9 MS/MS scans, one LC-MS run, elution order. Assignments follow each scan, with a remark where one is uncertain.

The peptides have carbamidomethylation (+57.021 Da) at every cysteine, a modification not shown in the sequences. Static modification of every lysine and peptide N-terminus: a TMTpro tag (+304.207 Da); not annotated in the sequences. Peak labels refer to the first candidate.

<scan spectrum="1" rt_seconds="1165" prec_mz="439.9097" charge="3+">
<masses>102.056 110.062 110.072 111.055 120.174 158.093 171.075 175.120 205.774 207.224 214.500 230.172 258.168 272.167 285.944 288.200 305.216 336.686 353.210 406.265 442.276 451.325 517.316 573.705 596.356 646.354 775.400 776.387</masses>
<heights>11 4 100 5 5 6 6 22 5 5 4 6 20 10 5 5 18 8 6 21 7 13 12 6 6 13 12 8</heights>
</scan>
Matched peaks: y1 +R = 175.120; y2 +L = 288.200; y5 +ASA = 517.316; y6 +E = 646.354; y7 +E = 775.400; b1 +T = 406.265; b2++ +H = 272.167; b3++ +E = 336.686; y1-NH3 = 158.093; imm(E) = 102.056; imm(H) = 110.072; whole tag = 305.216
Proposed peptide: THEEASALR (prob. 0.90)
Intensity explained: 68%

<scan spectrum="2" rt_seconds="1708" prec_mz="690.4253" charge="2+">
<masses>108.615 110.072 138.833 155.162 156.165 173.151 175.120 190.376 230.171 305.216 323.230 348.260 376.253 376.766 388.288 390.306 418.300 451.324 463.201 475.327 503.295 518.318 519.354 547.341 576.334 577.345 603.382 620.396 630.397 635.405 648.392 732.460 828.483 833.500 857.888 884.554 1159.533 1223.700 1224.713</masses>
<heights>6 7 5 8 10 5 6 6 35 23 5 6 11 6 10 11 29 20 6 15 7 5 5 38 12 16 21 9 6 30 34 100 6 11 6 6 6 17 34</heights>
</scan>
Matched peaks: y1 +K = 451.324; y3 +PS = 635.405; y4 +P = 732.460; y5 +T = 833.500; b1 +L = 418.300; b2 +E = 547.341; b3 +T = 648.392; a1 = 390.306; a2 = 519.354; a3 = 620.396; whole tag = 305.216
Proposed peptide: LETPPSK (prob. 0.70)

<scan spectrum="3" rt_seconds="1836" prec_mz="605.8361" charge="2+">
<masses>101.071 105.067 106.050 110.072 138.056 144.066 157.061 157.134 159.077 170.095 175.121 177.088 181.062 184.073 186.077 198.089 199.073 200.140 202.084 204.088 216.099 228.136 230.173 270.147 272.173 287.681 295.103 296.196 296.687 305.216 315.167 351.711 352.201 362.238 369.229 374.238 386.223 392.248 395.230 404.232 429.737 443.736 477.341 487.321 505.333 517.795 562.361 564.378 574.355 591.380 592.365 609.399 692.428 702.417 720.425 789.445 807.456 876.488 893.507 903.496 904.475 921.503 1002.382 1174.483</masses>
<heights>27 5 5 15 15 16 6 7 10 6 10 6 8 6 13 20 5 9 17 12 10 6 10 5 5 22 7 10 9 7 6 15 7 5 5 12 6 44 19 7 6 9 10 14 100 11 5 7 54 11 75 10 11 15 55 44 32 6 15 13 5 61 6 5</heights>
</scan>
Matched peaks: y1 +S = 106.050; y2 +A = 177.088; b1 +S = 392.248; b2 +L = 505.333; b3 +S = 592.365; b4 +Q = 720.425; b5 +S = 807.456; b6 +N = 921.503; y2-H2O = 159.077; b2-H2O = 487.321; b3-H2O = 574.355; b4-H2O = 702.417; b5-H2O = 789.445; b6-H2O = 903.496; b6-NH3 = 904.475; a2 = 477.341; a4 = 692.428; a6 = 893.507; int SN-H2O = 184.073; int SQ-H2O = 198.089; int NL-CO = 200.140; int SN = 202.084; int SQ = 216.099; int NL = 228.136; int SNL = 315.167; imm(Q) = 101.071; whole tag = 305.216
Proposed peptide: SLSQSNLAS (prob. 0.98)
Intensity explained: 67%

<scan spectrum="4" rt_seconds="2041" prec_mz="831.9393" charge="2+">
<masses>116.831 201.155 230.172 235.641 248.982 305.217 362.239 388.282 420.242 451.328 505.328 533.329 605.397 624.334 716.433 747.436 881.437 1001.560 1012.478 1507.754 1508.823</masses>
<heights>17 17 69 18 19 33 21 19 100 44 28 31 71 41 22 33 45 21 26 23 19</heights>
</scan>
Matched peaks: b1 +G = 362.239; b3 +FD = 624.334; b5 +QE = 881.437; b6 +M = 1012.478; whole tag = 305.217
Proposed peptide: GFDQEMAEK (prob. 0.90)
Intensity explained: 23%

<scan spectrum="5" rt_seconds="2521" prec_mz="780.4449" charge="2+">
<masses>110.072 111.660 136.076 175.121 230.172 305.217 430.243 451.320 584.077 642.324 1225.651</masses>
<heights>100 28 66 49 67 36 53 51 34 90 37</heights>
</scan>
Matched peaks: none
Proposed peptide: unassigned

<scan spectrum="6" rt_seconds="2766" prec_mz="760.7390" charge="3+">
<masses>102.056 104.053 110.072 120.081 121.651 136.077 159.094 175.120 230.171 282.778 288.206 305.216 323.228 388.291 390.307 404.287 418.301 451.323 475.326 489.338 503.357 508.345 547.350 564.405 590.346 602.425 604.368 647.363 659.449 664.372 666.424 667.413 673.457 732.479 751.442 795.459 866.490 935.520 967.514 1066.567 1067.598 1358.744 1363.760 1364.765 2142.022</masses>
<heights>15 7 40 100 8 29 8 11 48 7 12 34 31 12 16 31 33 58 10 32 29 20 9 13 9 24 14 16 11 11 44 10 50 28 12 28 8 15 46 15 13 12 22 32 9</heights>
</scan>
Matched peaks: none
Proposed peptide: unknown

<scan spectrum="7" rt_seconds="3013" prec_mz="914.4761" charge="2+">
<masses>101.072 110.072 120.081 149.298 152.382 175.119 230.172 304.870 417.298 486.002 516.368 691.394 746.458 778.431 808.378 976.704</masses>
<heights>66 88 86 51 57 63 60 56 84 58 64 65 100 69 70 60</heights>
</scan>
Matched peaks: none
Proposed peptide: unidentified

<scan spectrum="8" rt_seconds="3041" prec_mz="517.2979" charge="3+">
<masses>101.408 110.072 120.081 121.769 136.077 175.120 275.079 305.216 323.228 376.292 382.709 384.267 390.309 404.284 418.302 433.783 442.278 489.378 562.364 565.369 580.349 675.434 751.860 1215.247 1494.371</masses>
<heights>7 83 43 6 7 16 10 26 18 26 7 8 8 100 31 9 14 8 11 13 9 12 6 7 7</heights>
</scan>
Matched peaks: none
Proposed peptide: no confident match

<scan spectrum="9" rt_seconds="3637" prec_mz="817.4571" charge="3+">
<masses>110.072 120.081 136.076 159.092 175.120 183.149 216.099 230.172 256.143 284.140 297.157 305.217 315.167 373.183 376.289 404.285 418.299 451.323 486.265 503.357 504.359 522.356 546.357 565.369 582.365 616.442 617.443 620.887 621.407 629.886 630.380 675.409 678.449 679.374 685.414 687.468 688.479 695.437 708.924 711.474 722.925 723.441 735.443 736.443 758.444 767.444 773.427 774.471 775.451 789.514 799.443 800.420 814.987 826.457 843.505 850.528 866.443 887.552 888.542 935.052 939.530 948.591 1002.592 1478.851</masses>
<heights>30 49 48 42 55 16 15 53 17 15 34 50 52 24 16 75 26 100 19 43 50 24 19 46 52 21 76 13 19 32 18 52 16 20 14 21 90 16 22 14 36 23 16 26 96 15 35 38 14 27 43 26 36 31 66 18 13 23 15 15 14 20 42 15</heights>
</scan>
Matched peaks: none
Proposed peptide: no peptide assigned

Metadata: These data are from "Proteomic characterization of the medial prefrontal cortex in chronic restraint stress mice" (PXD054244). Sampled organism(s): Mus musculus. Experimental condition: material: medial prefrontal cortex. The enzyme used for digestion was trypsin. Run on Orbitrap Fusion Lumos.